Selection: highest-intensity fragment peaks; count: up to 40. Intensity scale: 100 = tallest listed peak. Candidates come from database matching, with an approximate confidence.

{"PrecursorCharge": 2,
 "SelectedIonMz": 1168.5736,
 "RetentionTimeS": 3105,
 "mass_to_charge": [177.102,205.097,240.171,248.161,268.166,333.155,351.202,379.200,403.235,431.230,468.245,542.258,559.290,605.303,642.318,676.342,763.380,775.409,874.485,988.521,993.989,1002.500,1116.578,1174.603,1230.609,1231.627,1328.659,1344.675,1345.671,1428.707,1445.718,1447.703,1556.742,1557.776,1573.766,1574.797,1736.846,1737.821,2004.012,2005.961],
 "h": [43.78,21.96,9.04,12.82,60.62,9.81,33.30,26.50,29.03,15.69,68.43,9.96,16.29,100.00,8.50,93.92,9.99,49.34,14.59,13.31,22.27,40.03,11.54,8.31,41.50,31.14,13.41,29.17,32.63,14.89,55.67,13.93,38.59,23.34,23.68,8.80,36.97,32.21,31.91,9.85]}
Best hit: GFQPGLYQTNGGGANVVAHGYTK, 99%
Mass error: -0.8 ppm | Share of listed intensity explained: 77% | Bonds covered: 15 of 22 | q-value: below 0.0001 | Measured neutral mass: 2335.133 Da | Stretches of unproven order: G1-F2, P4-L6, G13-A14, G20-Y21, T22-K23
Identified fragments:
177.102  a2
205.097  b2
248.161  y2
268.166  internal PGL
333.155  b3
431.230  internal PGLY
468.245  y4
559.290  internal PGLYQ
605.303  y5
676.342  y6
763.380  b7
775.409  y7
874.485  y8
988.521  y9
993.989  y20-NH3(2+)
1002.500  y20(2+)
1116.578  y11
1230.609  y13
1344.675  y14
1345.671  y14 13C
1445.718  y15
1556.742  y16-NH3
1573.766  y16
1736.846  y17
2004.012  y20

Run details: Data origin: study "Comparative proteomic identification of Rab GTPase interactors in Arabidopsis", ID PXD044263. The sample material stems from Arabidopsis thaliana. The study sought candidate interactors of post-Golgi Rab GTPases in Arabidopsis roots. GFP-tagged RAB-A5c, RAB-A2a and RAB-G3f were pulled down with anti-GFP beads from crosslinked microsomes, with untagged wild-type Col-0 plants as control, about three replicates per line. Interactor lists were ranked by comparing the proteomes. The peptides result from digestion with trypsin. MS instrument: Q Exactive.